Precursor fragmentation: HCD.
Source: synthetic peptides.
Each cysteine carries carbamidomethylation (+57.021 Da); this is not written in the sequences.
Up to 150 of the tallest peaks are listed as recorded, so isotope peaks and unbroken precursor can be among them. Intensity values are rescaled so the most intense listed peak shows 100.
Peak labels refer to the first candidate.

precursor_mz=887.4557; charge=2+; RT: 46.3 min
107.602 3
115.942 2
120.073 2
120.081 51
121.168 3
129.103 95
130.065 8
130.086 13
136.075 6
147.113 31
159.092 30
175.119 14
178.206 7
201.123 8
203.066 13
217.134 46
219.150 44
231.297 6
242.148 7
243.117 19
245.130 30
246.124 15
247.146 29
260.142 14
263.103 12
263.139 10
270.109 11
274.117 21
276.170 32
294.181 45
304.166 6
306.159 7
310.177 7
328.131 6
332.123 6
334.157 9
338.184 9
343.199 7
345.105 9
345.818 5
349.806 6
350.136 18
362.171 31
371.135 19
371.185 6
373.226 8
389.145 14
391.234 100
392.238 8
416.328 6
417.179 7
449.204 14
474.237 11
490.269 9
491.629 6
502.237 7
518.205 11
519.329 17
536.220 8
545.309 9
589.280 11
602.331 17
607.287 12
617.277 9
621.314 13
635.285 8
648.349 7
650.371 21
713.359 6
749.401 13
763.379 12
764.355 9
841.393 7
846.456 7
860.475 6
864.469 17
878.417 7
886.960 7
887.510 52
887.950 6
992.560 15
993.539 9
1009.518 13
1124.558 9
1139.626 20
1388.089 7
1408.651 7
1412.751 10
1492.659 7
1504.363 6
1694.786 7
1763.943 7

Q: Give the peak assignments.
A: 147.113 y(1) +K; 294.181 y(2) +F; 391.234 y(3) +P; 519.329 y(4) +K; 650.371 y(5) +M; 864.469 y(7) +VD; 992.560 y(8) +K; 1139.626 y(9) +F; 1412.751 y(11) +SW; 247.146 b(2) +VF; 362.171 b(3) +D; 449.204 b(4) +S; 635.285 b(5) +W; 1009.518 b(8) +FKV; 1124.558 b(9) +D; 129.103 y(1)-H2O; 130.086 y(1)-NH3; 276.170 y(2)-H2O; 373.226 y(3)-H2O; 846.456 y(7)-H2O; 617.277 b(5)-H2O; 219.150 a(2); 607.287 a(5); 203.066 internal-DS; 217.134 internal-PF-CO; 245.130 internal-PF; 246.124 internal-SW-CO; 260.142 internal-MK; 263.103 internal-FD; 274.117 internal-SW; 306.159 internal-WF-CO; 332.123 internal-FDS-H2O; 334.157 internal-WF; 343.199 internal-KVD; 350.136 internal-FDS; 371.135 internal-DSW-H2O; 389.145 internal-DSW; 474.237 internal-KVDM; 490.269 internal-FKVD; 120.081 F immonium; 159.092 W immonium; 392.238 y(3) M+1

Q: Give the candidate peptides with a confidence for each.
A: {"VFDSWFKVDMKPFK": "secure"}

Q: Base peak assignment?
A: The annotation at m/z 391.234 is y(3), which stands for the last 3 residues (PFK), charge 1+.

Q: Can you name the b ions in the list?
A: b2, b3, b4, b5, b8 and b9.

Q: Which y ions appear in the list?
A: y1, y2, y3, y4, y5, y7, y8, y9 and y11.